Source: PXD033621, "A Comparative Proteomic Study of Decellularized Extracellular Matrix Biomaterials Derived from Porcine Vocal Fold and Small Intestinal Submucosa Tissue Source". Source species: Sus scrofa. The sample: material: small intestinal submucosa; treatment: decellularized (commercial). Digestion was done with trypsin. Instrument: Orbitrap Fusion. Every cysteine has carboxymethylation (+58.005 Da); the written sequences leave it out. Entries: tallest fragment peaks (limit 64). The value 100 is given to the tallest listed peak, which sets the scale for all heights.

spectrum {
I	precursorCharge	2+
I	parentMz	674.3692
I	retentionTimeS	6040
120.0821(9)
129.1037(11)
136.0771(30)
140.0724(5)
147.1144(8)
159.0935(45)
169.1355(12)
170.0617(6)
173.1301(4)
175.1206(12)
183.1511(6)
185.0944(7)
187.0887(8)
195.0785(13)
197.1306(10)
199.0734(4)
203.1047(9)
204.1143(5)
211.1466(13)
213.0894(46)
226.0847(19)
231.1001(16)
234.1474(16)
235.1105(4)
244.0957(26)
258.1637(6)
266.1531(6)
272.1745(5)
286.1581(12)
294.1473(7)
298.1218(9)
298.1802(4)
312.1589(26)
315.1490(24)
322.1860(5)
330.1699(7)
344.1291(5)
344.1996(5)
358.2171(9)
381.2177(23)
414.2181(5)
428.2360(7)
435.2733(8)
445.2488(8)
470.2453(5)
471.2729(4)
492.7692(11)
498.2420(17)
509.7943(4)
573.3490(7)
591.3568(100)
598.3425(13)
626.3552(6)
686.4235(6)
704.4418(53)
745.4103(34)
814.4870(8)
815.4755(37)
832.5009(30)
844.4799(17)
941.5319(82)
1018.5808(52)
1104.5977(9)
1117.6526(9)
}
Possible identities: {"ETVWQLPLFSK": "99%"}
Monoisotopic mass: 1346.7234 Da
Bonds covered: 8 of 10
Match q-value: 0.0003
Neutral mass: 1346.724 Da
Labelled peaks:
mz,ion
120.0821,imm(F)
129.1037,y1-H2O
147.1144,y1
159.0935,imm(W)
183.1511,internal-LP-CO
203.1047,a2
211.1466,internal-LP
213.0894,b2-H2O
231.1001,b2
234.1474,y2
235.1105,internal-FS
258.1637,internal-VW-CO
286.1581,internal-VW
312.1589,b3-H2O
315.1490,internal-WQ
330.1699,b3
358.2171,internal-PLF
381.2177,y3
414.2181,internal-VWQ
428.2360,internal-WQL
445.2488,internal-PLFS
498.2420,b4-H2O
509.7943,y8^2+
573.3490,y5-H2O
591.3568,y5
704.4418,y6
814.4870,y7-H2O
815.4755,y7-NH3
832.5009,y7
1018.5808,y8
1117.6526,y9